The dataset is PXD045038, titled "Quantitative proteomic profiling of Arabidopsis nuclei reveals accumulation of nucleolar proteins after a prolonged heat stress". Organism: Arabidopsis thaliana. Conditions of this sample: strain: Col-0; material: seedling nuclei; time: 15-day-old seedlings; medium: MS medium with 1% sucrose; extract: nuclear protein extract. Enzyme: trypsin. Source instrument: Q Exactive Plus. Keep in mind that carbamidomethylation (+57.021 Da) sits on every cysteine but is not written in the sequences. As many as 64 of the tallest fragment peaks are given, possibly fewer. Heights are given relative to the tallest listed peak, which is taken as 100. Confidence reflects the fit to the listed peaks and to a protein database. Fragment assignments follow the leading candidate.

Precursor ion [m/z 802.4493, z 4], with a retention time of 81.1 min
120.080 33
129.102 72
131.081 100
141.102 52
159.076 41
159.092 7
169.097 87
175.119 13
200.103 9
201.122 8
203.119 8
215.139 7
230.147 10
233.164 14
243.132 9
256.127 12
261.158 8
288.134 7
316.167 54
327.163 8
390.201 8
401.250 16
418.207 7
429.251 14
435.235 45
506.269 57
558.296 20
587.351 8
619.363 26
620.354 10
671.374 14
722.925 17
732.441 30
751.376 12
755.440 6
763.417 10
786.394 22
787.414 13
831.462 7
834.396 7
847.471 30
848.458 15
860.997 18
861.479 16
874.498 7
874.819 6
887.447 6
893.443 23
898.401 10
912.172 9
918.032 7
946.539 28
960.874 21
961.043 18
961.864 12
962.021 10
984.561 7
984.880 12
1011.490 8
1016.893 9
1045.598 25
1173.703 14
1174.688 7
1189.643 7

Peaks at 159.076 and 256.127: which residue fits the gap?
The gap amounts to 97.051; the matching residue is proline (P) at residue mass 97.053.

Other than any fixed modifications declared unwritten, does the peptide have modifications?
No, none to report.

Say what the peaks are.
  120.080 immonium F
  131.081 a2
  141.102 internal-AP-CO
  159.076 b2
  169.097 internal-AP
  175.119 y1
  201.122 internal-LS
  215.139 internal-IE-CO
  233.164 internal-FI-CO
  243.132 internal-IE
  256.127 b3
  261.158 internal-FI
  316.167 internal-PAF
  327.163 b4
  390.201 internal-FIE
  418.207 y3-NH3
  429.251 internal-PAFI
  435.235 y3
  506.269 y4
  558.296 internal-PAFIE
  587.351 y10^2
  619.363 y5
  671.374 internal-PAFIEL
  722.925 y13^2
  732.441 y6
  847.471 y7
  860.997 y15^2
  946.539 y8
  960.874 y25^3
  961.043 y17^2
  984.561 y26^3
  1016.893 y27^3
  1045.598 y9
  1173.703 y10

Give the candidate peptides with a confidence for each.
SAPAFIELDTKLSIFETGIKVVDLLAPYR (prob. 99%)

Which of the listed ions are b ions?
b2, b3 and b4.